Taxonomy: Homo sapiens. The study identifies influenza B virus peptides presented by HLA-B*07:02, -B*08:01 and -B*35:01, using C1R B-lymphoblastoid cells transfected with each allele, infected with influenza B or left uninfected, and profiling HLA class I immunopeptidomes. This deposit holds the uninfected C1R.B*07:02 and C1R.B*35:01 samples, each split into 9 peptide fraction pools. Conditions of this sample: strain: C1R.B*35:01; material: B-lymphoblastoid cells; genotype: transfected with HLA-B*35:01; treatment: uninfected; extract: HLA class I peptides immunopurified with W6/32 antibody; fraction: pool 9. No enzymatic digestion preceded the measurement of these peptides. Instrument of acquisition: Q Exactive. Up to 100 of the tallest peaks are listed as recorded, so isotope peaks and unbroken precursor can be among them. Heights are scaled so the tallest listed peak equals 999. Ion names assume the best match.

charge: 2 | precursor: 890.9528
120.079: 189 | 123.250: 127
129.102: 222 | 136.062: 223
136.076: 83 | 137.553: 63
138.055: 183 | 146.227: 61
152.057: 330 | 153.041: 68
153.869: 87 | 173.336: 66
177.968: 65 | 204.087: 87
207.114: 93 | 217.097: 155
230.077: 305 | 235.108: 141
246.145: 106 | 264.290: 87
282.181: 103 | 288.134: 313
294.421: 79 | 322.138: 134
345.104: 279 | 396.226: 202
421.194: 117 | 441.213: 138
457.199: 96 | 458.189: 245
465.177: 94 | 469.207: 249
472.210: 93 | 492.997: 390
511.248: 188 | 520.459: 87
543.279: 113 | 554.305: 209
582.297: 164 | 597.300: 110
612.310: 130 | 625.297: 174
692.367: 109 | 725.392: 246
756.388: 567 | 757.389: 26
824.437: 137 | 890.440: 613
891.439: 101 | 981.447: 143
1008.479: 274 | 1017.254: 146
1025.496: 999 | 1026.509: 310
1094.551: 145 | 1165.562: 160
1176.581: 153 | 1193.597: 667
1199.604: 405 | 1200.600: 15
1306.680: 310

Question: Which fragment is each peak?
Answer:
246.145: y2 +NL
756.388: y7
1199.604: y11
235.108: b2 +FS
469.207: b4 +AY
582.297: b5 +I
824.437: b7 +KN
1193.597: b11
597.300: b11++
1306.680: b12 +L
458.189: y4-NH3
217.097: b2-H2O
288.134: b3-H2O
1008.479: b9-NH3
207.114: a2
441.213: a4
230.077: internal-ND
282.181: internal-PAL
322.138: internal-SAY
396.226: internal-NPAL
511.248: internal-PALND
625.297: internal-PALNDN
120.079: imm(F)
136.076: imm(Y)
757.389: y7 isotope
1200.600: y11 isotope

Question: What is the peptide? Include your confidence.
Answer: FSAYIKNSNPALNDNL
Assignment confidence: near certain, 99%

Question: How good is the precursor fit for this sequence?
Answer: Theory gives m/z 890.9469; the error is then +6.7 ppm.